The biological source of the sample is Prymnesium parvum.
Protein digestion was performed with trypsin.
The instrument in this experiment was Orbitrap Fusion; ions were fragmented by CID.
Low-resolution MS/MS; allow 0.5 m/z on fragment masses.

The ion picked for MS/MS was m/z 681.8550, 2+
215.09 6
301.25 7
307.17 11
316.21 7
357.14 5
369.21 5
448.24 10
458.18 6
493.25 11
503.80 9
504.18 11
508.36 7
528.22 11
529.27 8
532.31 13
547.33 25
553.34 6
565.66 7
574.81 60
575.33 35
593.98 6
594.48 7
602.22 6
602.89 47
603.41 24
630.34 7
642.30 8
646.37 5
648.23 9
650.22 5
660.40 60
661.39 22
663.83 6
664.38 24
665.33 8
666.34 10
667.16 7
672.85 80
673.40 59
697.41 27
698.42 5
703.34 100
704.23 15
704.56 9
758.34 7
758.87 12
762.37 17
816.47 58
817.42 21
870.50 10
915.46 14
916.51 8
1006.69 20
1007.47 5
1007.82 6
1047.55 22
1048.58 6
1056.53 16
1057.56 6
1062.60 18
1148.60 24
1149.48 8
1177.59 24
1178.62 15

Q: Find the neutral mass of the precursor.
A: Evaluating 2 × (m/z − 1.00728) gives 1361.695 Da.

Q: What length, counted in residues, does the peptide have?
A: Residue count: 12.

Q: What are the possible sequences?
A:
- GKDFVLPIGEC[Carbamidomethyl]K	0.99

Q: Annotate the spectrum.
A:
m/z 307.17: y2 +C[Carbamidomethyl]K
m/z 493.25: y4 +GE
m/z 703.34: y6 +PI
m/z 816.47: y7 +L
m/z 915.46: y8 +V
m/z 458.18: y8²⁺
m/z 1062.60: y9 +F
m/z 1177.59: y10 +D
m/z 301.25: b3 +GKD
m/z 448.24: b4 +F
m/z 547.33: b5 +V
m/z 660.40: b6 +L
m/z 870.50: b8 +PI
m/z 1056.53: b10 +GE
m/z 642.30: b6-H2O
m/z 672.85: p-H2O²⁺
m/z 661.39: b6 isotope
m/z 704.23: y6 isotope
m/z 817.42: y7 isotope
m/z 916.51: y8 isotope
m/z 1057.56: b10 isotope
m/z 1178.62: y10 isotope

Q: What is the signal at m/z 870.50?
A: For m/z 870.50, the assignment is b8: the first 8 residues (GKDFVLPI), charge 1+.

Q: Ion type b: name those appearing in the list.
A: b3, b4, b5, b6, b8 and b10.

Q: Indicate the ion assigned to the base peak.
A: mz=703.34; ion=y6; description=the last 6 residues (PIGECK), charge 1+